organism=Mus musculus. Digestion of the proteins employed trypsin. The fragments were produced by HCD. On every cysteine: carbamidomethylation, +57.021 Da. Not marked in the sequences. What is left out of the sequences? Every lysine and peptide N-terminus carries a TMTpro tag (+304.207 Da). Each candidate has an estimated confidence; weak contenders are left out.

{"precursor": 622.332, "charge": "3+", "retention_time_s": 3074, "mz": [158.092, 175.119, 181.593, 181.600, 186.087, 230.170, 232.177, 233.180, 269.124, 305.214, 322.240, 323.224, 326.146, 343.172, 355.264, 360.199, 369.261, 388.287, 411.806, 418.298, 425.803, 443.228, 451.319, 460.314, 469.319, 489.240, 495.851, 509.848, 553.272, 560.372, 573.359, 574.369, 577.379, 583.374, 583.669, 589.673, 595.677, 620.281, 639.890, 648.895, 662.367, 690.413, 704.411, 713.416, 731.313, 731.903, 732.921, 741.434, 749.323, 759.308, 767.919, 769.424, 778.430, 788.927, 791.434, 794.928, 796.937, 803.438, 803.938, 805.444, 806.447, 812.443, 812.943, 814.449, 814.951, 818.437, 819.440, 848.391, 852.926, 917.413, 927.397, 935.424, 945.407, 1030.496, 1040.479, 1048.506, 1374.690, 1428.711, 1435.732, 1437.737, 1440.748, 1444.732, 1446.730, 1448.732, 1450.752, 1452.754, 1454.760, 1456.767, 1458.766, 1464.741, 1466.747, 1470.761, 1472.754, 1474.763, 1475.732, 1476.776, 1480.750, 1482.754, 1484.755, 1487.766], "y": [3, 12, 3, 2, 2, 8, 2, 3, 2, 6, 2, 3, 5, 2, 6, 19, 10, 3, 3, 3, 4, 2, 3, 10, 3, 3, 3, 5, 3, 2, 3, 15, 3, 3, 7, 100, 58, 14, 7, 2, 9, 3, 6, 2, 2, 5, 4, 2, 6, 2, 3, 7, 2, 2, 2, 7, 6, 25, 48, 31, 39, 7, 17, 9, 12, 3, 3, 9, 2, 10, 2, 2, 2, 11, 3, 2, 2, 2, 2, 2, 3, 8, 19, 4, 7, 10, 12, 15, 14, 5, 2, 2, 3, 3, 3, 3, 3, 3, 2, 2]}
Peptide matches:
#1 KIS[+79.9663]VEMEGQR	99%
PTMs: phosphorylation on S3; Molecular formula: C64[13C]14H136N17[15N]4O26PS; Monoisotopic mass: 1863.9775 Da; Matched intensity: 33%; Bonds covered: 8 of 9; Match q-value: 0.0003; Organism: Mus musculus; Precursor neutral mass: 1863.974 Da; Order not shown by the fragments: G8-Q9
Ion assignments:
y1-NH3 158.092
y1 175.119
cleaved tag 305.214
y3-NH3 343.172
y3 360.199
b1++ 369.261
b2++ 425.803
b3-H3PO4++ 460.314
y4 489.240
b4-H3PO4++ 509.848
b5-H3PO4++ 574.369
prec-H3PO4+++ 589.673
y5 620.281
b6-H3PO4++ 639.890
b7-H3PO4++ 704.411
y6-H2O 731.313
b8-H3PO4++ 732.921
y6 749.323
y7 848.391
y8-H3PO4 917.413
y9-H3PO4 1030.496